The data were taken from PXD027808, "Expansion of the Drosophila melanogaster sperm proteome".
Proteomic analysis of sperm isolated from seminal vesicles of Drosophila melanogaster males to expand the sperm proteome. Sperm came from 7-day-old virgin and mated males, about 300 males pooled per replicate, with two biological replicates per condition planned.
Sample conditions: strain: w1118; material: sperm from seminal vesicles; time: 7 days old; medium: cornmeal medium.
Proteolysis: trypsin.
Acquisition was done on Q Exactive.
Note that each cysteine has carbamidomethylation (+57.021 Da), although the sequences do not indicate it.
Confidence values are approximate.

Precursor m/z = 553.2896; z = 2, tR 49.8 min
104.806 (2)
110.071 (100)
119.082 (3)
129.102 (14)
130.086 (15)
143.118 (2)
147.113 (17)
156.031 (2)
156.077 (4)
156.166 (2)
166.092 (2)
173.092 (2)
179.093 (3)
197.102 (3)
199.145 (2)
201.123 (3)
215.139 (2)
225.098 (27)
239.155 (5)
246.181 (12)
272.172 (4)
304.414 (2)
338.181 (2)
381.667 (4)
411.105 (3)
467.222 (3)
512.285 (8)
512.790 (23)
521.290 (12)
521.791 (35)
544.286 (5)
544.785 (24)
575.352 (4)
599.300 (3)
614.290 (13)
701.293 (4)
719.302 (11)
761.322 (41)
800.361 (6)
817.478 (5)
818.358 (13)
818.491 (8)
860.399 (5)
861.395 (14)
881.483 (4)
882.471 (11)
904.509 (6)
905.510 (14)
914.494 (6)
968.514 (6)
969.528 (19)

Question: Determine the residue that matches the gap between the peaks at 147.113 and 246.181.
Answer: The gap comes to 99.068. The residue that fits is valine (V), residue mass 99.068.

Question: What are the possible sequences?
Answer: HSLEFM(ox)VVK
Match confidence: confident

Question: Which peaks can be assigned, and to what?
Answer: 147.113 [y1], 246.181 [y2], 881.483 [y7], 968.514 [y8], 225.098 [b2], 338.181 [b3], 467.222 [b4], 614.290 [b5], 761.322 [b6], 860.399 [b7], 129.102 [y1-H2O], 130.086 [y1-NH3], 575.352 [y5-CH4SO], 817.478 [y7-CH4SO], 904.509 [y8-CH4SO], 197.102 [a2], 521.290 [prec-CH4SO++], 544.286 [prec-H2O++], 544.785 [prec-NH3++], 199.145 [int VV], 201.123 [int SL], 110.071 [imm H]

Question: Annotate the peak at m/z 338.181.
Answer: The ion observed at m/z 338.181 is b3. It represents the first 3 residues (HSL), charge 1+.

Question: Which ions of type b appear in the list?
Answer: b2, b3, b4, b5, b6 and b7.

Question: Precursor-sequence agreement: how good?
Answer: Using the theoretical m/z of 553.2892, one obtains an error of +0.8 ppm.